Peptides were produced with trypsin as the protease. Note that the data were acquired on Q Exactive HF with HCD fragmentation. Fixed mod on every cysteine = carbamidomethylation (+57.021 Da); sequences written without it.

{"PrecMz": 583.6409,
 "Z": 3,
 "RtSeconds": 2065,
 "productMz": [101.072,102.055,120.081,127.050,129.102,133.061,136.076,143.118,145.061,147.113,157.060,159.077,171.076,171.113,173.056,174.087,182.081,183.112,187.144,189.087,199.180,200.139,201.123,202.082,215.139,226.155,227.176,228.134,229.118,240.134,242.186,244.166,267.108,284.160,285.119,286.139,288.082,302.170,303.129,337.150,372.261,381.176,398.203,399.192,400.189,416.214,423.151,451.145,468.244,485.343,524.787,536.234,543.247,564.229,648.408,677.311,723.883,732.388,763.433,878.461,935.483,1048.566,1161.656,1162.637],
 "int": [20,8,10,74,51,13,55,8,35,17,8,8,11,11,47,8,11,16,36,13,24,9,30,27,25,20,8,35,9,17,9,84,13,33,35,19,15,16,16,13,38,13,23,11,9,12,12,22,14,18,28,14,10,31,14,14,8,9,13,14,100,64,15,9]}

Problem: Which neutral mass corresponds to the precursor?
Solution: 1747.901 Da, from (m/z − 1.00728) × 3.

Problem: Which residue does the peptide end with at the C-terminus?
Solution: That is lysine (K).

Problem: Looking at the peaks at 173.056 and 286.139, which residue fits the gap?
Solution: The distance between the peaks is 113.083, which fits the residue mass of leucine or isoleucine (L/I), 113.084.

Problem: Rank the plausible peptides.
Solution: GDLNSTIIGDDYIKPK
Conf.: almost certain

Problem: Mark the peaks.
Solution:
y1: 147.113
y2: 244.166
y3: 372.261
y4: 485.343
y5: 648.408
y6: 763.433
y7: 878.461
y8: 935.483
y8++: 468.244
y9: 1048.566
y9++: 524.787
y10: 1161.656
y13++: 732.388
b2: 173.056
b3: 286.139
y1-H2O: 129.102
y2-H2O: 226.155
y13-NH3++: 723.883
a2: 145.061
int IG-CO: 143.118
int ST-H2O: 171.076
int IG: 171.113
int NS-CO: 174.087
int TI-CO: 187.144
int ST: 189.087
int II-CO: 199.180
int LN-CO: 200.139
int DL-CO: 201.123
int NS: 202.082
int TI: 215.139
int II: 227.176
int LN: 228.134
int DL: 229.118
int IK: 242.186
int STI-H2O: 284.160
int NST-H2O: 285.119
int GDD: 288.082
int STI: 302.170
int NST: 303.129
int LNST: 416.214
int GDDY: 451.145
immonium Y: 136.076